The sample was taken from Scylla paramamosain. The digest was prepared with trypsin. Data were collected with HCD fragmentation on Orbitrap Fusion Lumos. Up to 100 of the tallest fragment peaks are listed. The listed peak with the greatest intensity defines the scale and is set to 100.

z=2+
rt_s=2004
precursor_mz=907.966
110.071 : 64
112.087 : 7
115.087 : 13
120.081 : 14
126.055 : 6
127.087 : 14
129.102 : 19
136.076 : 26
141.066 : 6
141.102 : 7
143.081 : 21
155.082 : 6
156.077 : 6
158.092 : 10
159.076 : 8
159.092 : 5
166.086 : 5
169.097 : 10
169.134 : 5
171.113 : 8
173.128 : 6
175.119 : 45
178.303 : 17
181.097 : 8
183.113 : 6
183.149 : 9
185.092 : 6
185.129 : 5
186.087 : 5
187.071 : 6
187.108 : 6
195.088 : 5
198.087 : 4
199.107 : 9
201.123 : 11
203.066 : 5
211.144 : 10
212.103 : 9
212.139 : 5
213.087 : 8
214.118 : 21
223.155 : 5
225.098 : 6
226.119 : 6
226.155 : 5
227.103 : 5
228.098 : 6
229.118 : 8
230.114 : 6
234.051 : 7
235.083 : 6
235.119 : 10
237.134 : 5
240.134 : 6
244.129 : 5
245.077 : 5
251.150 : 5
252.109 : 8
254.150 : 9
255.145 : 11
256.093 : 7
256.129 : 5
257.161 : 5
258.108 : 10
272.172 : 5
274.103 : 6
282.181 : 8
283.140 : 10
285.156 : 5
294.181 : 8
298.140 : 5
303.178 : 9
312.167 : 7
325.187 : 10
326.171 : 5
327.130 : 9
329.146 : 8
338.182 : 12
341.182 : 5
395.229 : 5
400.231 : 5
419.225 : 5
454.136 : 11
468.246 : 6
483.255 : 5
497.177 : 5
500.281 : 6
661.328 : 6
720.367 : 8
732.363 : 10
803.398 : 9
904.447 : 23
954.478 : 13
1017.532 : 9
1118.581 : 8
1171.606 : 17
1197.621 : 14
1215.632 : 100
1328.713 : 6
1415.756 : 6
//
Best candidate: AAAADSLPTITAATGSSGPR
Reliability: confident
Chemical formula: C75H127N23O29
Calculated mass: 1813.9170 Da
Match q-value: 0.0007
From protein: TOM1-like protein 2 (O3P69_014361, A0AAW0TAU5)
Organism: Scylla paramamosain
Neutral mass: 1813.917 Da
Labelled peaks:
* 1215.632 = y13
* 175.119 = y1
* 904.447 = y10
* 214.118 = b3
* 143.081 = b2
* 1197.621 = y13-H2O
* 115.087 = a2
* 255.145 = y2-NH3
* 732.363 = y8
* 158.092 = y1-NH3
* 258.108 = int. AAD
* 803.398 = y9
* 1017.532 = y11
* 212.103 = int. ATG-H2O
* 1118.581 = y12
* 329.146 = int. AAAD
* 256.093 = int. ADS-H2O
* 312.167 = y3-NH3
* 112.087 = imm R-NH3
* 661.328 = y7
* 226.119 = int. TAA-H2O
* 274.103 = int. ADS
* 1328.713 = y14
* 1415.756 = y15
* 230.114 = int. ATG
* 272.172 = y2
* 257.161 = a4
* 244.129 = int. TAA
* 285.156 = b4